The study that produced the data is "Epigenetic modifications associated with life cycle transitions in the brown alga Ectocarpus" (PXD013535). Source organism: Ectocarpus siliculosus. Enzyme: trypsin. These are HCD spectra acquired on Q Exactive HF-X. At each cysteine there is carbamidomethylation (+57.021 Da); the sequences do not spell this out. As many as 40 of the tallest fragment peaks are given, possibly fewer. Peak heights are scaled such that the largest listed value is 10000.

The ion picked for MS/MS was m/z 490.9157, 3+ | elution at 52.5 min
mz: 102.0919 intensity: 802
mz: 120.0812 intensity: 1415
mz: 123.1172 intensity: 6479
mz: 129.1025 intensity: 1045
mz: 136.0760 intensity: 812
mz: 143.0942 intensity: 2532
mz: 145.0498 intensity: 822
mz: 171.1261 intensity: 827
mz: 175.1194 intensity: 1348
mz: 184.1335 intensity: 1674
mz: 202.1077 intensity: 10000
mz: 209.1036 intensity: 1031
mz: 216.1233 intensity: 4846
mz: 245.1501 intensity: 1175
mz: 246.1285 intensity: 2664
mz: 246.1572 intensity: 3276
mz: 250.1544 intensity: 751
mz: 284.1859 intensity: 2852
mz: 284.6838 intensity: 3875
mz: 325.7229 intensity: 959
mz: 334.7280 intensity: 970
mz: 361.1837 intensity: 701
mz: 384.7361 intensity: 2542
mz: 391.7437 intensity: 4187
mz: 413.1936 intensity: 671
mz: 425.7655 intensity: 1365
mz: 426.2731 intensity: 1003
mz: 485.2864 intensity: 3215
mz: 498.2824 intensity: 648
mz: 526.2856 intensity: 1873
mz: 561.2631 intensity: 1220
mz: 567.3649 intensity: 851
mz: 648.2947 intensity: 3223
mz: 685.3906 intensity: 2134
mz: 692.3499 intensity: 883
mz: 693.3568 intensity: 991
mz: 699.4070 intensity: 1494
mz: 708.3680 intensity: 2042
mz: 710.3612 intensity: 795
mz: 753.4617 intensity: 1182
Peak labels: 175.12 = y1 +R, 246.16 = y2 +A, 361.18 = y3 +D, 561.26 = y5 +AE, 648.29 = y6 +S, 209.10 = b2 +AH, 413.19 = b4 +FG, 710.36 = b7 +LPS, 692.35 = b7-H2O, 120.08 = imm(F)
Plausible peptides: {"AHFGLPSISAEDAR": 0.99}
PTMs: none
Mass error: -0.7 ppm
Explained intensity: 18%
Cleavages seen: 8 of 13
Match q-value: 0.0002
Precursor neutral mass: 1469.725 Da
Order taken from the database: A1-H2, F3-G4, L5-S7, A10-E11